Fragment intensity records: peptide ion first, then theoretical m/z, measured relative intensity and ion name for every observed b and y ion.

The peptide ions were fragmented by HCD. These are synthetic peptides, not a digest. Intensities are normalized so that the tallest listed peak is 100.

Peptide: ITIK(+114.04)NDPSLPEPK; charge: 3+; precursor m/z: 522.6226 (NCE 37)
'147.113': 9 (y1)
'215.139': 17 (b2)
'235.634': 4 (y4^2)
'244.166': 100 (y2)
'373.208': 3 (y3)
'384.219': 7 (y7^2)
'470.261': 59 (y4)
'570.361': 2 (b4)
'583.345': 9 (y5)
'619.822': 3 (y10^2)
'670.377': 14 (y6)
'767.430': 33 (y7)
'799.431': 4 (b6)
'882.457': 7 (y8)
'983.516': 2 (b8)
'996.500': 8 (y9)
'1238.638': 2 (y10)

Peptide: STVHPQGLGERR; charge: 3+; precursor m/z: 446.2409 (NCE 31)
'166.114': 2 (y2^2)
'175.119': 6 (y1)
'189.087': 5 (b2)
'331.220': 3 (y2)
'344.198': 1 (y6^2)
'408.228': 4 (y7^2)
'425.214': 3 (b4)
'439.230': 1 (b9^2)
'456.754': 100 (y8^2)
'517.284': 2 (y4)
'525.284': 23 (y9^2)
'574.818': 13 (y10^2)
'625.342': 2 (y11^2)
'687.390': 2 (y6)
'815.448': 1 (y7)
'912.501': 2 (y8)

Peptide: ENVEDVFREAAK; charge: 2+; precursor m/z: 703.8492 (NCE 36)
'147.113': 28 (y1)
'218.150': 19 (y2)
'244.093': 100 (b2)
'289.187': 11 (y3)
'343.161': 15 (b3)
'410.737': 6 (y7^2)
'418.230': 5 (y4)
'468.251': 3 (y8^2)
'532.772': 7 (y9^2)
'574.331': 16 (y5)
'582.306': 11 (y10^2)
'639.328': 5 (y11^2)
'721.399': 46 (y6)
'820.468': 54 (y7)
'935.495': 83 (y8)
'989.469': 8 (b8)
'1064.537': 99 (y9)
'1118.511': 5 (b9)
'1163.605': 35 (y10)
'1189.548': 8 (b10)
'1260.585': 8 (b11)

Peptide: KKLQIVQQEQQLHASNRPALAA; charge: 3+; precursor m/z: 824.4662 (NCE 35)
'129.102': 96 (b2^2)
'161.092': 7 (y2)
'257.197': 40 (b2)
'274.176': 2 (y3)
'370.281': 26 (b3)
'419.779': 1 (b7^2)
'442.266': 13 (y5)
'483.808': 2 (b8^2)
'498.340': 12 (b4)
'504.273': 37 (y10^2)
'548.330': 6 (b9^2)
'560.815': 5 (y11^2)
'598.367': 9 (y6)
'611.424': 21 (b5)
'624.844': 2 (y12^2)
'676.388': 8 (b11^2)
'688.873': 4 (y13^2)
'712.410': 13 (y7)
'732.930': 3 (b12^2)
'753.395': 7 (y14^2)
'799.442': 67 (y8)
'801.460': 9 (b13^2)
'817.424': 7 (y15^2)
'836.978': 4 (b14^2)
'838.551': 10 (b7)
'870.479': 100 (y9)
'880.494': 3 (b15^2)
'881.453': 11 (y16^2)
'930.987': 18 (y17^2)
'937.516': 2 (b16^2)
'966.609': 5 (b8)
'987.529': 10 (y18^2)
'1007.538': 87 (y10)
'1051.559': 5 (y19^2)
'1095.652': 7 (b9)
'1099.611': 3 (b19^2)
'1108.101': 6 (y20^2)
'1120.622': 30 (y11)
'1172.148': 3 (y21^2)
'1223.711': 5 (b10)
'1248.681': 13 (y12)
'1351.769': 2 (b11)
'1376.739': 4 (y13)

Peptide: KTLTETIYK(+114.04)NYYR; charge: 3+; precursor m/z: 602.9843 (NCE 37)
'175.119': 32 (y1)
'230.150': 4 (b2)
'338.182': 28 (y2)
'343.234': 5 (b3)
'429.217': 3 (y5^2)
'444.282': 5 (b4)
'501.246': 35 (y3)
'510.749': 7 (y6^2)
'573.324': 13 (b5)
'615.289': 100 (y4)
'674.372': 24 (b6)
'787.456': 18 (b7)
'857.426': 60 (y5)
'950.519': 4 (b8)
'1020.490': 75 (y6)
'1133.574': 8 (y7)
'1234.621': 9 (y8)

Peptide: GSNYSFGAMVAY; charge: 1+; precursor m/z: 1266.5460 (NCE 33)
'145.061': 16 (b2)
'182.081': 26 (y1)
'253.118': 27 (y2)
'259.104': 77 (b3)
'422.167': 83 (b4)
'509.199': 55 (b5)
'656.267': 40 (b6)
'713.289': 27 (b7)
'784.326': 100 (b8)
'915.367': 48 (b9)
'1014.435': 10 (b10)

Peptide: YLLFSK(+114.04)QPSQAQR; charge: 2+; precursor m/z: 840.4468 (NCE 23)
'175.119': 7 (y1)
'277.155': 22 (b2)
'303.178': 8 (y2)
'374.215': 14 (y3)
'390.239': 14 (b3)
'572.297': 6 (y9^2)
'624.339': 8 (b5)
'645.831': 40 (y10^2)
'686.358': 100 (y6)
'702.373': 64 (y11^2)
'814.417': 36 (y7)
'866.477': 19 (b6)
'994.536': 57 (b7)
'1056.554': 17 (y8)
'1143.587': 38 (y9)
'1290.655': 21 (y10)